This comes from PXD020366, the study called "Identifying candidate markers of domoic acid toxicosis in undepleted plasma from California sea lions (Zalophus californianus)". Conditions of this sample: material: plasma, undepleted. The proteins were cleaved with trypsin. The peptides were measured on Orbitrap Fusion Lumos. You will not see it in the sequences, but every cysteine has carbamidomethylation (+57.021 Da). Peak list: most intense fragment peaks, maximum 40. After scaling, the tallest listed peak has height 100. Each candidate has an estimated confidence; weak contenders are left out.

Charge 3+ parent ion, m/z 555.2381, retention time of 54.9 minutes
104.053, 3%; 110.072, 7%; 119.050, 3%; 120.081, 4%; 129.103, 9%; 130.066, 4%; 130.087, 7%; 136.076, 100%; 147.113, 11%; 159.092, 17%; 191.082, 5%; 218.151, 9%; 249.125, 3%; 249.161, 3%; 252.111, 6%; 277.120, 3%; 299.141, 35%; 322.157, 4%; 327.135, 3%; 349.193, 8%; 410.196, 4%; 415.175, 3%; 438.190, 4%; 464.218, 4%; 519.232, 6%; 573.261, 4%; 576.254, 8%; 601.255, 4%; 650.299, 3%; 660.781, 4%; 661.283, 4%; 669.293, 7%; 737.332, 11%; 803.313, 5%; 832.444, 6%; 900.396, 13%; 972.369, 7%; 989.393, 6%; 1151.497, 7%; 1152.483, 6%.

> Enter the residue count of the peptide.
13 amino acid residues.

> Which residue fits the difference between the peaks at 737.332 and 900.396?
Subtraction gives 163.064, which matches the residue mass of tyrosine (Y) (163.063).

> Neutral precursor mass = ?
1662.692 Da, which is the difference m/z − 1.00728 multiplied by 3.

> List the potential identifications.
{"YYWGGHYSWDMAK": 0.99}

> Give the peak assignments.
y1: 147.113
y2: 218.151
y3: 349.193
y4: 464.218
y5: 650.299
y6: 737.332
y7: 900.396
y8^2+: 519.232
y10: 1151.497
y10^2+: 576.254
y11^2+: 669.293
b2: 327.135
y1-H2O: 129.103
y1-NH3: 130.087
y11-NH3^2+: 660.781
a2: 299.141
internal-GGH: 252.111
internal-GGHY: 415.175
internal-WGGH: 438.190
M immonium: 104.053
H immonium: 110.072
Y immonium: 136.076
W immonium: 159.092
y11-NH3^2+ isotope: 661.283